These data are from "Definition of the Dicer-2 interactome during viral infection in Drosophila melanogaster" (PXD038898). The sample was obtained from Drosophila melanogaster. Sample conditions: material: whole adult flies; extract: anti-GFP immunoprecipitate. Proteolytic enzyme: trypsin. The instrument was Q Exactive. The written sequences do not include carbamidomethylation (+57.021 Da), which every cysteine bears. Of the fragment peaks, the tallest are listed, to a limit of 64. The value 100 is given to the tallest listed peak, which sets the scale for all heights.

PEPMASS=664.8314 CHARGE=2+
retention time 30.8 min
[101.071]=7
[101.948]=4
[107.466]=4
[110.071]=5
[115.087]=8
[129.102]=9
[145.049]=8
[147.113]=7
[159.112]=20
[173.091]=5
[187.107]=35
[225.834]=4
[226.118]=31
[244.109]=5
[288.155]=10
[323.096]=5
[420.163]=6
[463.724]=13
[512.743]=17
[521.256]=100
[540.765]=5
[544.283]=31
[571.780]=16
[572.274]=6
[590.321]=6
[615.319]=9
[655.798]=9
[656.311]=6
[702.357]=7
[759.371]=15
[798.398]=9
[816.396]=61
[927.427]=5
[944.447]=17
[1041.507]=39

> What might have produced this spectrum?
SVTPQGGSAPGSQR, 0.99

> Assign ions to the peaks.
{"521.26": "y_11²⁺", "816.40": "y_9", "1041.51": "y_11", "187.11": "b_2", "544.28": "y_5", "226.12": "int(PQ)", "159.11": "a_2", "944.45": "y_10", "512.74": "y_11-NH3²⁺", "571.78": "y_12²⁺", "759.37": "y_8", "463.72": "y_10-H2O²⁺", "288.16": "b_3", "615.32": "y_6", "101.07": "immonium Q", "702.36": "y_7", "656.31": "prec-NH3²⁺", "927.43": "y_10-NH3"}

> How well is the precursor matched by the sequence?
m/z (calc) = 664.8313; error = +0.2 ppm.

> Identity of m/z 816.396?
m/z 816.396 is due to y_9, that is, the last 9 residues (GGSAPGSQR), charge 1+.

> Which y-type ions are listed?
y5, y6, y7, y8, y9, y10, y11 and y12.